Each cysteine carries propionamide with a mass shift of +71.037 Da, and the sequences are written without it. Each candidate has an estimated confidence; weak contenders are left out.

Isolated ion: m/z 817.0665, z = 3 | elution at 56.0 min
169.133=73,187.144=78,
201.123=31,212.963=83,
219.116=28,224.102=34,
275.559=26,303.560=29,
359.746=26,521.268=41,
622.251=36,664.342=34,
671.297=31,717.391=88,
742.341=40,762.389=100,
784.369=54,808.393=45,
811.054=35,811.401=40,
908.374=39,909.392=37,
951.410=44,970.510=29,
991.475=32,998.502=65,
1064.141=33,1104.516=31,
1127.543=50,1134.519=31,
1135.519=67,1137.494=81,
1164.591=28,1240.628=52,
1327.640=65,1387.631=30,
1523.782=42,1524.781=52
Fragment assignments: y4 at 521.268, y6 +PV at 717.391, y9 +SGH at 998.502, y10 +E at 1127.543, y11 +L at 1240.628, y14 +PVS at 1523.782, y14²⁺ at 762.389, b7-NH3 at 622.251, b11-H2O at 1104.516, p-H2O³⁺ at 811.054, internal SL at 201.123, y14 isotope at 1524.781
Candidate: QPGPSGDLCPVSLESGHPVSWTK (confidence 0.90)
Formula: C107H165N29O35S; Calculated monoisotopic mass: 2448.1744 Da; Share of listed intensity explained: 35%; From protein: Methionine--tRNA ligase, mitochondrial (MARS2, A6H7E1); Residues: 185-207

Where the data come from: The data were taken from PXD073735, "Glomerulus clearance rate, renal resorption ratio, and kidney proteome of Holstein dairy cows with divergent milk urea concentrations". Material from Bos taurus was analysed. Proteins were subjected to digestion with trypsin. Instrument for these spectra: Q Exactive HF.